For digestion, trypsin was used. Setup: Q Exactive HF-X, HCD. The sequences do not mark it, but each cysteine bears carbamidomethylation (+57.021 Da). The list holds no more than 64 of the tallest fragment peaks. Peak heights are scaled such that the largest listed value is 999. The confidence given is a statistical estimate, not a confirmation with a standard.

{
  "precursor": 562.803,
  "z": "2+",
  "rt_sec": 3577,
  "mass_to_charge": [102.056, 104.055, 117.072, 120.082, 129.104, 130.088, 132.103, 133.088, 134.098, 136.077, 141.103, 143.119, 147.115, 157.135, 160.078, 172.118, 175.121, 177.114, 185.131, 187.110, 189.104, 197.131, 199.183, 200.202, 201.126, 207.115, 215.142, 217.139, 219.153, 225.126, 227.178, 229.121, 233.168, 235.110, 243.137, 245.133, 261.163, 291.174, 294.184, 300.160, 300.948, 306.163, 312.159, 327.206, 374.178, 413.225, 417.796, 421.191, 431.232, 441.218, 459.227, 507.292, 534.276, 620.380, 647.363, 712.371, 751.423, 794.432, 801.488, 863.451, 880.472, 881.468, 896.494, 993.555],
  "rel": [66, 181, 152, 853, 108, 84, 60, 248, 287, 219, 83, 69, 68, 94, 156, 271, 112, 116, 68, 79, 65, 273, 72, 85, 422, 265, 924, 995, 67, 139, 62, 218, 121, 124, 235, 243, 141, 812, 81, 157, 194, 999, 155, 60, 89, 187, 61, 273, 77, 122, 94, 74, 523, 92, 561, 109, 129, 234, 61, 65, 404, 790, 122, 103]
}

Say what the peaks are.
147.115 [y1] | 294.184 [y2] | 507.292 [y4] | 620.380 [y5] | 751.423 [y6] | 880.472 [y7] | 993.555 [y8] | 245.133 [b2] | 374.178 [b3] | 129.104 [y1-H2O] | 130.088 [y1-NH3] | 863.451 [y7-NH3] | 217.139 [a2] | 327.206 [internal-LNV] | 102.056 [imm. E] | 104.055 [imm. M] | 120.082 [imm. F]

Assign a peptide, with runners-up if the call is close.
MIEMLNVFK
P(correct): 0.98
Probably co-isolated: ELSFLLDMR (2+, m/z 562.29): 175.121 [y1] | 243.137 [b2] | 306.163 [y2] | 421.191 [y3] | 534.276 [y4] | 647.363 [y5] | 794.432 [y6] | 881.468 [y7]